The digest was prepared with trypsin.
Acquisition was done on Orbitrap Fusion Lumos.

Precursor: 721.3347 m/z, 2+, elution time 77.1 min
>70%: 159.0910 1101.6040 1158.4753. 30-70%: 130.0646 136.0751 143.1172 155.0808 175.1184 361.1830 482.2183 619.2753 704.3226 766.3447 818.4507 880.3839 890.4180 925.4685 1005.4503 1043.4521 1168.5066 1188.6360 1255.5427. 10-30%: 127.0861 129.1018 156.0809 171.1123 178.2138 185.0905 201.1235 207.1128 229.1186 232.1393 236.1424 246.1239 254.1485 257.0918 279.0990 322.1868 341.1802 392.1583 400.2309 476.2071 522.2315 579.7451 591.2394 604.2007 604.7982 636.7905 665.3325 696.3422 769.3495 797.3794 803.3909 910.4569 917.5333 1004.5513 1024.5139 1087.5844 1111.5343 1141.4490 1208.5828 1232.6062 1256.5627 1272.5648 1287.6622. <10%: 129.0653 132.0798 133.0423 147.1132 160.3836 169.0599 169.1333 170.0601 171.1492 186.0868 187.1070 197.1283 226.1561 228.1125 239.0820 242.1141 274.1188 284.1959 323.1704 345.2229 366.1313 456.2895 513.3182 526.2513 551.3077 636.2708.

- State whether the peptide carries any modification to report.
  Reportable modification: yes; carbamidomethylation on C9.

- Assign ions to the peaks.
  * 175.12 = y1 +R
* 322.19 = y2 +F
* 482.22 = y3 +C[Carbamidomethyl]
* 619.28 = y4 +H
* 766.34 = y5 +F
* 880.38 = y6 +N
* 1043.45 = y7 +Y
* 522.23 = y7(2+)
* 1158.48 = y8 +D
* 579.75 = y8(2+)
* 171.11 = b2 +GL
* 284.20 = b3 +I
* 1141.45 = y8-NH3
* 143.12 = a2
* 133.04 = C(cam) immonium
* 136.08 = Y immonium

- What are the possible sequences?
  {"GLIDYNFHC[Carbamidomethyl]FR": "99%"}
Likely co-fragmented peptide: GPVSPSVSFQPLAR (2+), giving b2 155.08, b3 254.15, b4 341.18, y4 456.29, y7 818.45, y9 1004.55, y10 1101.60, y11 1188.64